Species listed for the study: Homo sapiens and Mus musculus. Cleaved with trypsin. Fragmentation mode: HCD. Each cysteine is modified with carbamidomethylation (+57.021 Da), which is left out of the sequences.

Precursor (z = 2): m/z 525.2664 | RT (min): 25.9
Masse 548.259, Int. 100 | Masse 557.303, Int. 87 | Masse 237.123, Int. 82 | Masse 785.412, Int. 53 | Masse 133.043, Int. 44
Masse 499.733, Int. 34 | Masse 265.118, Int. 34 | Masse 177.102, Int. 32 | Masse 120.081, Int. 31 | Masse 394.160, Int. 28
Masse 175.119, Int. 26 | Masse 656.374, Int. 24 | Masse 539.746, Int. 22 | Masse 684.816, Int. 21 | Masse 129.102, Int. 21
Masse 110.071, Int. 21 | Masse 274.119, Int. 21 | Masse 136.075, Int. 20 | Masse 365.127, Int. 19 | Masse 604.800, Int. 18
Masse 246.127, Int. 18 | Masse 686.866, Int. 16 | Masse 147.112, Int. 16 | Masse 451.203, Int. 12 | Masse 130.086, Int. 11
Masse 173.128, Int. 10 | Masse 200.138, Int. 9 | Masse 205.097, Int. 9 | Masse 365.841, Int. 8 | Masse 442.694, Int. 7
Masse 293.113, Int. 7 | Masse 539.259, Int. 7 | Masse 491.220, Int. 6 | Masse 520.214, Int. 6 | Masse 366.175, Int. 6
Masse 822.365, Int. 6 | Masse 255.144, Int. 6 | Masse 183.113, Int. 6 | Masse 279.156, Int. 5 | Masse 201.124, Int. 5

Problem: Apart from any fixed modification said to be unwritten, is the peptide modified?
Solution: No, none.

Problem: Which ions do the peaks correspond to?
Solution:
* 175.119 = y(1)
* 557.303 = y(5)
* 279.156 = y(5)++
* 656.374 = y(6)
* 785.412 = y(7)
* 265.118 = b(2)
* 394.160 = b(3)
* 255.144 = y(2)-NH3
* 237.123 = a(2)
* 136.075 = immonium Y

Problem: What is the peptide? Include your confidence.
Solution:
- TYEVPSTPR (near certain, 99%)

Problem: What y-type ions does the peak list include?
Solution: y1, y5, y6 and y7.

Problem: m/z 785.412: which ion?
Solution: m/z 785.412 corresponds to y(7), i.e. the last 7 residues (EVPSTPR), charge 1+.

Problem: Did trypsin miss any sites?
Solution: No missed cleavages.

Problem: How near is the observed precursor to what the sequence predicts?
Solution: -0.6 ppm, based on a calculated m/z of 525.2667.